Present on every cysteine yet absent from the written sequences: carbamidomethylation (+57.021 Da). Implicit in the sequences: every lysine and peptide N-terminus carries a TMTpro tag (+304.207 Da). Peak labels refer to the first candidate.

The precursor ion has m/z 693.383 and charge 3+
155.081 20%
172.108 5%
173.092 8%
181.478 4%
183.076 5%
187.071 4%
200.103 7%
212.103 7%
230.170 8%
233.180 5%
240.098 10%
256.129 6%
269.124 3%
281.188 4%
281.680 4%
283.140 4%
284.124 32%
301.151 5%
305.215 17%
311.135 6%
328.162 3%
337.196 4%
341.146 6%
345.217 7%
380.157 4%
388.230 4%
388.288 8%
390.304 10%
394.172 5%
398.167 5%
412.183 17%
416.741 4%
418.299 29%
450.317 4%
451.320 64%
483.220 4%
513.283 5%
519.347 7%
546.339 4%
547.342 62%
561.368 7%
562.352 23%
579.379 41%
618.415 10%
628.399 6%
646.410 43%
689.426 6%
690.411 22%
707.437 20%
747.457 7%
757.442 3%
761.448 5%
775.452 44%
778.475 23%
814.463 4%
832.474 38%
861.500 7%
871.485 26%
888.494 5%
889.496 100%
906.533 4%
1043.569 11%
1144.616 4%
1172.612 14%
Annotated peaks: int GP (155.081), int QA-CO (172.108), int EG (187.071), int QA (200.103), int GGP (212.103), int GGPG (269.124), y2-NH3^2+ (281.680), int PGE (284.124), tag ion (305.215), int QAQ (328.162), int EGGP (341.146), a1 (390.304), int PGEQ (412.183), b1 (418.299), y1 (451.320), int PGEQA (483.220), a2 (519.347), b2 (547.342), y2-H2O (561.368), y2-NH3 (562.352), y2 (579.379), a3 (618.415), b3-H2O (628.399), b3 (646.410), y3-H2O (689.426), y3-NH3 (690.411), y3 (707.437), a4 (747.457), b4-H2O (757.442), y4-NH3 (761.448), b4 (775.452), y4 (778.475), b5-H2O (814.463), b5 (832.474), a6 (861.500), b6-H2O (871.485), b6 (889.496), y5 (906.533), b8 (1043.569), a9 (1144.616), b9 (1172.612)
Top hit: LEVEGGPGEQAQQK
Confidence in the match: 99%
Other possibilities: none
Modified residues: only the fixed ones | Chemical formula: C77[13C]14H150N20[15N]4O30 | Calculated mass: 2077.1301 Da | Cleavages seen: 12 of 13 | Neutral mass: 2077.127 Da

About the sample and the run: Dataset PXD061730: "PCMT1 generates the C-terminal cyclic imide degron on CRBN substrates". The study's record names Homo sapiens and Mus musculus. Sample conditions: run type: fraction series; material: hippocampus; tmt channels: wild type and Crbn knockout mice (4 each); fraction: 14. The digest was prepared with trypsin. The instrument in this experiment was Orbitrap Eclipse; ions were fragmented by HCD.